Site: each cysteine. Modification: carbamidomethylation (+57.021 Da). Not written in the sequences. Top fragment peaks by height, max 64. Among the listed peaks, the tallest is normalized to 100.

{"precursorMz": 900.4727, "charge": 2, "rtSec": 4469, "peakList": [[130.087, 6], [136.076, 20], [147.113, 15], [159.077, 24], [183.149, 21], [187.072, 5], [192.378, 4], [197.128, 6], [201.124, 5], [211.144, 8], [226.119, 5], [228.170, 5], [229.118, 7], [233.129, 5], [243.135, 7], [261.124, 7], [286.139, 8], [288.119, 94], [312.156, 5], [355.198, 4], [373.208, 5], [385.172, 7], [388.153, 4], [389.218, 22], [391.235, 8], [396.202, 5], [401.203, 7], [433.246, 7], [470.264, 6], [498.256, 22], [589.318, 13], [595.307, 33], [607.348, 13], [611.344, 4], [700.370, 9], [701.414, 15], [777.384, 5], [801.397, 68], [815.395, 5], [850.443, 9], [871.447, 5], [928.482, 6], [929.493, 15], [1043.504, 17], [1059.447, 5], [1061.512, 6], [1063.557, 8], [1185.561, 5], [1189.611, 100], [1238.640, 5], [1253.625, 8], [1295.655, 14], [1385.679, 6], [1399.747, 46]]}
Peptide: TGEIPIPYKPDVDLDK
Confidence in the match: 99%
Molecular formula: C82H130N18O27
Mass error: -2.5 ppm
Taxon: Cajanus cajan
Order not shown by the fragments: T1-G2, P7-Y8, P10-D11, V12-D15
Identified fragments: 130.087: y1-17, 136.076: Y immonium, 147.113: y1, 159.077: b2, 183.149: int. IP-28, 187.072: int. GE, 201.124: int. DL-28, 211.144: int. IP, 229.118: int. DL, 233.129: int. PY-28, 243.135: int. EI, 261.124: int. PY, 288.119: b3, 312.156: int. PDV, 373.208: a4, 389.218: int. PYK, 401.203: b4, 470.264: a5, 498.256: b5, 589.318: y5, 595.307: y10(2+), 611.344: b6, 700.370: int. PYKPDV, 801.397: y7, 929.493: y8, 1189.611: y10, 1399.747: y12
Looks chimeric with: VKYLGPFSAQTPSYLK [z=2] - 228.170: b2, 391.235: b3, 607.348: y5, 1238.640: y11, 1295.655: y12

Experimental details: The sample was sourced from Cajanus cajan. Leaf protein extraction, FASP digestion with trypsin, C18 stage-tip cleanup, LC-MS/MS on Q Exactive HF. Sample details: material: leaf. The digesting enzyme was trypsin. The mass spectrometer was Q Exactive HF.